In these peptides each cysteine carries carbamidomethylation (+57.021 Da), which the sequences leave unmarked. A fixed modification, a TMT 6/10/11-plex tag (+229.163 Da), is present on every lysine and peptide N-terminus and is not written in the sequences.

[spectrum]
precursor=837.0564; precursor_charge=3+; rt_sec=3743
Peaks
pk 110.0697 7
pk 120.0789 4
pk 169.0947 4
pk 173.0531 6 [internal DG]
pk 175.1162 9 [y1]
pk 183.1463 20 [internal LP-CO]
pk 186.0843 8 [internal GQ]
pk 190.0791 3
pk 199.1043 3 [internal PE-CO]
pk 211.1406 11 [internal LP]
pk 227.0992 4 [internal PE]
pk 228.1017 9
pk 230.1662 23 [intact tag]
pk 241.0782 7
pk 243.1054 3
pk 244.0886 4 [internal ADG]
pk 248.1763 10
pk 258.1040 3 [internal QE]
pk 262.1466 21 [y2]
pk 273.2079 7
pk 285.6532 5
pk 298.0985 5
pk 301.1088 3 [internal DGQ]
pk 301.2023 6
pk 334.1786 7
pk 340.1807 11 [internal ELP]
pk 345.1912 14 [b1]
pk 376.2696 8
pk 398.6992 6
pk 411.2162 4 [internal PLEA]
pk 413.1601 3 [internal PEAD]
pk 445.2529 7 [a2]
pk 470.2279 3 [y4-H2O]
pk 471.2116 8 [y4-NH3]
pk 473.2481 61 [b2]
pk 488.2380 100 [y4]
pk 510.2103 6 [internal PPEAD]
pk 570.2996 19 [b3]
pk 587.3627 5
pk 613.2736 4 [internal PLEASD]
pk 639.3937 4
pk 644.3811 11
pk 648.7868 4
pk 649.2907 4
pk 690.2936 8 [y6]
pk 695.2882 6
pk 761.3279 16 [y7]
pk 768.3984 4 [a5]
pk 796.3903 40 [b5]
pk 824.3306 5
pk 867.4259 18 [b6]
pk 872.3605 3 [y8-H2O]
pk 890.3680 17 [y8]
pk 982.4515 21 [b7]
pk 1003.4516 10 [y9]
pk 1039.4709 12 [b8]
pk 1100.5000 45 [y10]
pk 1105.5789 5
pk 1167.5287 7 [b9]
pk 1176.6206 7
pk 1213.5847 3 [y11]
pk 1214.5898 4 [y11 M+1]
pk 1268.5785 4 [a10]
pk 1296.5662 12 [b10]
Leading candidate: DQPPEADGQELPLEASDPESR
Probability: 99%
Next best: none found
Modifications: only the fixed ones; Calculated mass: 2508.1819 Da; Intensity explained: 80%; Backbone bonds with an ion: 17 of 20; Observed mass: 2508.147 Da

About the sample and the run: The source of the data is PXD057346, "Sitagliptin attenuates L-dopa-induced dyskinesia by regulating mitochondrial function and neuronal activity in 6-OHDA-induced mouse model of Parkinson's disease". Sample from Mus musculus. Experimental condition: run type: fraction series; material: striatum; mixed conditions: vehicle + L-dopa and sitagliptin + L-dopa; fraction: fraction 05. The proteins were cleaved with trypsin. Peptides were fragmented with HCD and the spectra were recorded on Orbitrap Exploris 240.